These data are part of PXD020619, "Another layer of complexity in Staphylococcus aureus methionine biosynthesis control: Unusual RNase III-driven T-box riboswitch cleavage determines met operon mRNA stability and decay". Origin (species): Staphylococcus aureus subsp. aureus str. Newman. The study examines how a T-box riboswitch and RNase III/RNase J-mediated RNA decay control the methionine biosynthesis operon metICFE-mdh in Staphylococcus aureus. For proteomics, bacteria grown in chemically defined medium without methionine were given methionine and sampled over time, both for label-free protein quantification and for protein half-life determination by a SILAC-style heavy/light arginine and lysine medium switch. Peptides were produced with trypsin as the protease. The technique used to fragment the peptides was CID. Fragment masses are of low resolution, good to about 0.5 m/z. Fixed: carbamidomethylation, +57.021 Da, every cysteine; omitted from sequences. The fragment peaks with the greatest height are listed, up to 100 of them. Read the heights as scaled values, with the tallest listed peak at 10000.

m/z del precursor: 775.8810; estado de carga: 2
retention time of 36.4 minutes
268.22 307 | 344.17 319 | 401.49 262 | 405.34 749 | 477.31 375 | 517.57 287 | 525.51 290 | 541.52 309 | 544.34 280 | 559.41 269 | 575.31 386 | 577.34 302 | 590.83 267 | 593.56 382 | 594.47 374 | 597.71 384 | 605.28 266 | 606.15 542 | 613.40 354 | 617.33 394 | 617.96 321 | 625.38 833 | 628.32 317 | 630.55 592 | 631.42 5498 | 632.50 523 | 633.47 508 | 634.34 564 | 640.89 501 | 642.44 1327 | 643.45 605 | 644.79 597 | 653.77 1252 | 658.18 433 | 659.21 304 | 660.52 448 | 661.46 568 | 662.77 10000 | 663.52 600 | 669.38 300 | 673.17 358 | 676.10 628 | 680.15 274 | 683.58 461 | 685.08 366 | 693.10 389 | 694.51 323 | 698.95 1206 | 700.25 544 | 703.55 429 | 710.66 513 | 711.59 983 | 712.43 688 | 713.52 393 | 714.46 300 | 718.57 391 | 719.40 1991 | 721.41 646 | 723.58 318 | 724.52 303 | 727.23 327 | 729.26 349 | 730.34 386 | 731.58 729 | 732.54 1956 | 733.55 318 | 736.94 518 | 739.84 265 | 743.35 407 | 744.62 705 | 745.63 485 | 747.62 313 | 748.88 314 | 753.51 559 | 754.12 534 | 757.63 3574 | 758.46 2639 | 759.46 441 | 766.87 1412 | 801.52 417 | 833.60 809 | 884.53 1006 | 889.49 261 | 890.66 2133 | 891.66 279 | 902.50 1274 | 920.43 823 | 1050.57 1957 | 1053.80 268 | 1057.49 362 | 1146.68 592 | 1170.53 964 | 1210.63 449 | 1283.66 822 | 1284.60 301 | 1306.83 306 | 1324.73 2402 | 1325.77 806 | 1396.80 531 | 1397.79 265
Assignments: 268.22 y(2) +IK[+8.0142]; 405.34 y(3) +H; 631.42 y(5) +PE; 732.54 y(6) +T; 833.60 y(7) +T; 890.66 y(8) +G; 1050.57 y(9) +C; 1210.63 y(10) +C; 1324.73 y(12) +GG; 662.77 y(12) 2+; 719.40 y(13) 2+ +I; 661.46 b(6); 920.43 b(9) +GTT; 1146.68 b(11) +PE; 1283.66 b(12) +H; 642.44 b(12) 2+; 1396.80 b(13) +I; 698.95 b(13) 2+; 613.40 y(5)-H2O; 625.38 y(11)-H2O 2+; 801.52 b(8)-H2O; 902.50 b(9)-H2O; 766.87 p-H2O 2+; 632.50 y(5) isotope; 733.55 y(6) isotope; 891.66 y(8) isotope; 1284.60 b(12) isotope; 1325.77 y(12) isotope; 1397.79 b(13) isotope
Putative peptide: LIGGCCGTTPEHIK[+8.0142]
Confidence in the match: 0.99
Elemental formula: C58[13C]6H107N17[15N]2O21S2 | Monoisotopic mass: 1549.7472 Da | Error: +0.1 ppm | Matched intensity: 52% | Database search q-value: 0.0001 | Protein match: 5-methyltetrahydrofolate-homocysteine methyltransferase (metH, A0A0H3KAS5) | Protein positions: 263-276 | Order taken from the database: P10-E11